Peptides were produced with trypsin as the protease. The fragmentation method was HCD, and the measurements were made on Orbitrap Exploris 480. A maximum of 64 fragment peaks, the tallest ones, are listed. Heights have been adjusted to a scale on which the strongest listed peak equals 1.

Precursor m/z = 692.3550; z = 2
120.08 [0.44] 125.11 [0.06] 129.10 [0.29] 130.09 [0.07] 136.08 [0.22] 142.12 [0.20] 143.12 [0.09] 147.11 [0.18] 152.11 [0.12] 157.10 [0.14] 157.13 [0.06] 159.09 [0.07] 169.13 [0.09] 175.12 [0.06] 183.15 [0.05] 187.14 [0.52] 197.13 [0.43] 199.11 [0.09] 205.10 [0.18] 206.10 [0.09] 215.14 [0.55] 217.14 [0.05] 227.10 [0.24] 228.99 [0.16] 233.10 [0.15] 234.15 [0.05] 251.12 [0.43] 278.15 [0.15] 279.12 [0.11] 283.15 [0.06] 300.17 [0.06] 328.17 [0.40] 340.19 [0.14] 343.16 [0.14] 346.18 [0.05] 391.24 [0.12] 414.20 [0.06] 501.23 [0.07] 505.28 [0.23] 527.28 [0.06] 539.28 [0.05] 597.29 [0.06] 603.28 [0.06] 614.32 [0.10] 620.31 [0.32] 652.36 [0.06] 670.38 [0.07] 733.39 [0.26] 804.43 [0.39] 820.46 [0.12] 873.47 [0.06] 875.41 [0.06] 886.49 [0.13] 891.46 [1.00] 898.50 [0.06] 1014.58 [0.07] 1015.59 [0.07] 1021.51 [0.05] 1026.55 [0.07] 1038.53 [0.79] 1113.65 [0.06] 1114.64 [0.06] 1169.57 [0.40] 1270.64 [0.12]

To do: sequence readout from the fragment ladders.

Neutral mass 1382.695 Da (precursor m/z 692.3550, 2+).

The y ions, taken from the C-terminus, build up from water plus a proton (19.018):
y1 147.11: +128.09 = K
y2 278.15: +131.04 = M
y3 391.24: +113.09 = L/I
y4 505.28: +114.04 = N
y5 620.31: +115.03 = D
y6 733.39: +113.08 = L/I
y7 804.43: +71.04 = A
y8 891.46: +87.03 = S
y9 1038.53: +147.07 = F
y10 1169.57: +131.04 = M
Remainder from the last y ion to MH+: 214.13 = a mass that would fit L/I + T

Reading the b ions from the N-terminus, with a proton (1.007) as the start:
b2 215.14: +214.13 = a mass that would fit L/I + T
b3 346.18: +131.04 = M

Partial sequence: <214.13>MFSALDNLMK. L = Leu or Ile.

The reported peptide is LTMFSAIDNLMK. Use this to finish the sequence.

214.13: LT, 214.132 by calculation
Calculated mass 1382.694 Da; observed 1382.695 Da.

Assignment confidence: 0.99
Annotation:
891.46 → y8
1038.53 → y9
215.14 → b2
187.14 → a2
120.08 → imm F
197.13 → b2-H2O
251.12 → internal MF-CO
1169.57 → y10
328.17 → b3-H2O
804.43 → y7
620.31 → y5
129.10 → y1-H2O
733.39 → y6
505.28 → y4
205.10 → internal TM-CO
147.11 → y1
278.15 → y2
233.10 → internal TM
343.16 → internal IDN
391.24 → y3
279.12 → internal MF
130.09 → y1-NH3
603.28 → y5-NH3
414.20 → internal AIDN
346.18 → b3
1021.51 → y9-NH3
Probable second peptide in the scan: EGEKILIDAGVPEIWVKPLLEEASK [z=4] - y2 234.15, b6 670.38, y8 886.49, y9 1014.58, b10 1026.55, y10 1113.65